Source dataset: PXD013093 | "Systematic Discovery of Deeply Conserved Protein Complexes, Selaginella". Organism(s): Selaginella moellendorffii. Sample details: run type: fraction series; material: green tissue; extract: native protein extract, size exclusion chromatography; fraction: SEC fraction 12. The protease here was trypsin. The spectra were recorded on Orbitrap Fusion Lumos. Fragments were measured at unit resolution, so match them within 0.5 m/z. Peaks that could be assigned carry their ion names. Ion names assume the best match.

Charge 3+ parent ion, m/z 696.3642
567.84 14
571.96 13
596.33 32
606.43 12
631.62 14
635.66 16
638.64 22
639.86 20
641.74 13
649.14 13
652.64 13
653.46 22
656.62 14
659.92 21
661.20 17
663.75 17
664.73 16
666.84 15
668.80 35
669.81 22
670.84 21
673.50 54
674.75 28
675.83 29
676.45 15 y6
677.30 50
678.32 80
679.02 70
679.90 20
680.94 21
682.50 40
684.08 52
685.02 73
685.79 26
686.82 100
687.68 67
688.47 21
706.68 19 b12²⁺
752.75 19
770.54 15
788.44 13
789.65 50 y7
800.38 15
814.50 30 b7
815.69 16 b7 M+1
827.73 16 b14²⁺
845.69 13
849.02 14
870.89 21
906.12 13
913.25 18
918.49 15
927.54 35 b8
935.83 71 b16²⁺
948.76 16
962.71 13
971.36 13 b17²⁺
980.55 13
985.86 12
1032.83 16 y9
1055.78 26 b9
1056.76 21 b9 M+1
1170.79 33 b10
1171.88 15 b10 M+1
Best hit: SRENAQQLQDKLELSEAK
Probability correct: 0.99
Modifications: none
Molecular formula: C86H147N27O33
Intensity explained: 22%
Bond coverage: 9 of 17
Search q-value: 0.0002
Organism: Selaginella moellendorffii
Observed mass: 2086.071 Da
Stretches of unproven order: S1-Q7, E13-L14, S15-E16